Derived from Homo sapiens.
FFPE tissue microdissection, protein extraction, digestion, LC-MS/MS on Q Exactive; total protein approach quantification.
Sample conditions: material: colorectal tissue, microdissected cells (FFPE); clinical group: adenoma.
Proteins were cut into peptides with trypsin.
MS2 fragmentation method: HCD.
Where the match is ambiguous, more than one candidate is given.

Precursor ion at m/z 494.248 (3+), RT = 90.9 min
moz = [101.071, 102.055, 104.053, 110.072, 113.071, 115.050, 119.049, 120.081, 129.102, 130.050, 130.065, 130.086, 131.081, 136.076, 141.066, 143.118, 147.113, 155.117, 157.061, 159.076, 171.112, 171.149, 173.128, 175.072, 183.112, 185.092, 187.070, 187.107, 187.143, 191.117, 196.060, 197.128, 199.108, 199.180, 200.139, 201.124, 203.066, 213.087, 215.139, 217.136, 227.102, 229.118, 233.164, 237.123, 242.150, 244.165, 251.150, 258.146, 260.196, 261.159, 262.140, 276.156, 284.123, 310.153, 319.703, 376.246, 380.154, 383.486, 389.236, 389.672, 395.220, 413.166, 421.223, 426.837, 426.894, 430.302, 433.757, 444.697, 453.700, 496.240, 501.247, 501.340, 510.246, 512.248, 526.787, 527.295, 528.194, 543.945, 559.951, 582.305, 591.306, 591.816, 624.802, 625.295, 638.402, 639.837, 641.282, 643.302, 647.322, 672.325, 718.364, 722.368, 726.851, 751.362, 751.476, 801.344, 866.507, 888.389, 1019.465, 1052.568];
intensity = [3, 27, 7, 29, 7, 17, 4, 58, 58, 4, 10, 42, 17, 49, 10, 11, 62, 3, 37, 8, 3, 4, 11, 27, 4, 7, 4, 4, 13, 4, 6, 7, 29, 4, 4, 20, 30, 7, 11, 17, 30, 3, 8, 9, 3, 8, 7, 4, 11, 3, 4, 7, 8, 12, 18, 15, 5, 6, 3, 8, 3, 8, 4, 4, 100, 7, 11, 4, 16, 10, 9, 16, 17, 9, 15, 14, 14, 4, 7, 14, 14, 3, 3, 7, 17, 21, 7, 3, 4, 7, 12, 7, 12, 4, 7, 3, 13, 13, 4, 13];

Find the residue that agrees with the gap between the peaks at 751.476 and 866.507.
Observed difference: 115.031. Matching residue: asparagine (N) with deamidation. Residue mass: 115.027.

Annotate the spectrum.
147.113,y1
260.196,y2
187.143,y3(2+)
430.302,y4
501.340,y5
638.402,y6
319.703,y6(2+)
751.476,y7
376.246,y7(2+)
866.507,y8
433.757,y8(2+)
1052.568,y10
526.787,y10(2+)
591.306,y11(2+)
639.837,y12(2+)
426.894,y12(3+)
203.066,b2
129.102,y1-18
130.086,y1-17
582.305,y11-18(2+)
175.072,a2
242.150,AGL internal
284.123,PEG internal
413.166,PEGE internal
528.194,PEGEN(+0.98) internal
102.055,imm(E)
110.072,imm(H)

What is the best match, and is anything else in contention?
SDPEGEN(+0.98)IHAGLLK
Conf.: high